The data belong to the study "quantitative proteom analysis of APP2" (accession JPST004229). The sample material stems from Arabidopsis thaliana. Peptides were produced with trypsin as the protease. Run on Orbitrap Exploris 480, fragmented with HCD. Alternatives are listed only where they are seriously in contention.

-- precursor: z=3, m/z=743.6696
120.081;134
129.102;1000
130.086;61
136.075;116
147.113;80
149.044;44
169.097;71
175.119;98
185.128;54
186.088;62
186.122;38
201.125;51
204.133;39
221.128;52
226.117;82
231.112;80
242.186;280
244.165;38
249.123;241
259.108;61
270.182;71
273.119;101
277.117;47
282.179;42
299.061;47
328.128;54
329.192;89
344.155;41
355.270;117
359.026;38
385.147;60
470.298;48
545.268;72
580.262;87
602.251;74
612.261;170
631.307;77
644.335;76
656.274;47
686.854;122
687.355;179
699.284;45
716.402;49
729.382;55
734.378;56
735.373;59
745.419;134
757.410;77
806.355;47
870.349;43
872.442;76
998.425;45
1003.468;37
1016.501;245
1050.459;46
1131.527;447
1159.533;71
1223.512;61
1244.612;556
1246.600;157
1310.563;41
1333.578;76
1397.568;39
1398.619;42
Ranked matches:
1. EFSGQALVSSPQQYM(+15.99)EM(+15.99)HK, 0.90
Modifications: oxidation on M15 and oxidation on M17; Elemental formula: C95H145N25O33S2; Calculated mass: 2227.9878 Da; Precursor error: -0.4 ppm; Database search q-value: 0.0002; Measured neutral mass: 2227.987 Da; Order not fixed by the main ion series: S3-V8, P11-Q12, Y14-H18
Labelled peaks:
ion	m/z
y1-H2O	129.102
a2	249.123
y9^2+	612.261
immonium F	120.081
immonium Y	136.075
y9-CH4SO^2+	580.262
y1	147.113
y11-CH4SO	1333.578
b6-H2O	602.251
y9	1223.512
b2-H2O	259.108
y1-NH3	130.086
b2	277.117
y18^2+	1050.459
y7	998.425
y11^2+	699.284
y6	870.349
y10	1310.563
y11	1397.568